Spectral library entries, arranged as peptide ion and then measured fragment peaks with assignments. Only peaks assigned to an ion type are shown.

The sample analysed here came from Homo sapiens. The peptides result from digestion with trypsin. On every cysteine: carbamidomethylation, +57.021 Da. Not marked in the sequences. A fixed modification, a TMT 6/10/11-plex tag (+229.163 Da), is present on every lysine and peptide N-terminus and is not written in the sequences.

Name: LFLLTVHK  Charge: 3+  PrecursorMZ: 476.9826
110.072	75	immonium H
120.081	6	immonium F
215.140	2	LT internal
230.170	60	intact tag
237.134	3	VH internal
257.172	21	y2++
261.159	2	FL internal
315.260	11	a1
343.254	33	b1
376.276	99	y1
462.328	10	a2
490.322	85	b2
495.322	3	y2-H2O
513.335	70	y2
575.414	15	a3
603.407	100	b3
612.401	13	y3
688.497	6	a4
713.447	9	y4
716.491	41	b4
789.543	2	a5
799.526	23	b5-H2O
817.538	18	b5
Posterior probability: 0.99

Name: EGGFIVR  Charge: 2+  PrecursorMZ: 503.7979
112.087	7	immonium R-NH3
120.081	19	immonium F
157.109	2	y1-H2O
158.092	16	y1-NH3
175.119	89	y1
185.165	3	IV-CO internal
213.159	3	IV internal
230.170	22	intact tag
257.161	15	y2-NH3
262.118	9	GGF internal
274.187	6	y2
331.218	9	a1
359.213	10	b1
370.244	3	y3-NH3
375.203	6	GGFI internal
387.271	2	y3
416.237	4	b2
445.262	2	a3
473.256	28	b3
591.366	3	y5
592.329	41	a4
620.325	100	b4
631.356	2	y6-NH3
648.383	32	y6
705.413	17	a5
733.408	41	b5
Posterior probability: 0.99

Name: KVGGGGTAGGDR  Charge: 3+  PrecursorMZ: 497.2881
112.087	18	immonium R-NH3
158.092	23	y1-NH3
175.119	94	y1
230.170	100	intact tag
273.119	8	y2-NH3
294.218	16	b1++
387.162	9	y4-NH3
457.794	9	b6++
475.225	7	y5
508.319	24	b7++
543.837	9	b8++
572.350	10	b9++
747.338	9	y9
804.359	28	y10
903.427	26	y11
1315.733	16	b11
Posterior probability: 0.99

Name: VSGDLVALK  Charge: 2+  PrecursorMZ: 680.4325
230.170	100	intact tag
301.244	27	a1
329.238	19	b1
376.275	33	y1
489.358	10	y2
560.399	34	y3
588.321	35	b4
659.461	7	y4
701.401	19	b5
772.547	9	y5
800.476	21	b6
871.512	26	b7
1031.630	17	y8
Posterior probability: 0.99

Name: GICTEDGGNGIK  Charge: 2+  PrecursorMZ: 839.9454
230.170	100	intact tag
259.197	9	a1
287.192	43	b1
372.281	34	a2
376.276	71	y1
400.276	33	b2
489.360	10	y2
532.312	12	a3
546.381	23	y3
560.306	22	b3
633.359	9	a4
660.426	8	y4
661.353	12	b4
717.445	8	y5
762.403	12	a5
774.467	61	y6
790.398	18	b5
889.495	16	y7
905.423	66	b6
962.446	8	b7
1018.545	7	y8
1019.467	9	b8
1119.583	10	y9
1133.510	16	b9
1190.533	26	b10
1275.619	8	a11
1279.614	13	y10
1303.615	12	b11
Posterior probability: 0.99